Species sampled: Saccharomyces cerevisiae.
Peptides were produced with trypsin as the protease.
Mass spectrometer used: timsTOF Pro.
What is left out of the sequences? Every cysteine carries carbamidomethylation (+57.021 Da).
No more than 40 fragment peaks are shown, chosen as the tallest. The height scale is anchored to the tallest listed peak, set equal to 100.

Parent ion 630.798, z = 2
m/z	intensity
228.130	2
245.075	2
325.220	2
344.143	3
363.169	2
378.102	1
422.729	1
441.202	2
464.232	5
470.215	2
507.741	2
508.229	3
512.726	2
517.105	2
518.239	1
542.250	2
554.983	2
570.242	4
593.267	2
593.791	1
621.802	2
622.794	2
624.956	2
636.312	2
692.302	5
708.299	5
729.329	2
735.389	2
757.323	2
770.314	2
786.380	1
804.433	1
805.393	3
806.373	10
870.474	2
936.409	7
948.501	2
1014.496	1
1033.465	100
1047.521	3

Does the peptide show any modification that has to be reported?
No modifications to list.

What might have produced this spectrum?
NIPEVDEWMK (prob. 99%)

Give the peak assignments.
228.130 is b2, 245.075 is internal DE, 344.143 is internal EVD, 464.232 is y3, 508.229 is y8-H2O++, 570.242 is internal PEVDE, 593.267 is y4, 621.802 is prec-H2O++, 708.299 is y5, 936.409 is y7, 1033.465 is y8

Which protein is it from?
Mediator of RNA polymerase II transcription subunit 8 (MED8, P38304), residues 118 to 127.

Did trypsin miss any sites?
None.

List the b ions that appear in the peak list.
b2.

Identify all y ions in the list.
y3, y4, y5, y7 and y8.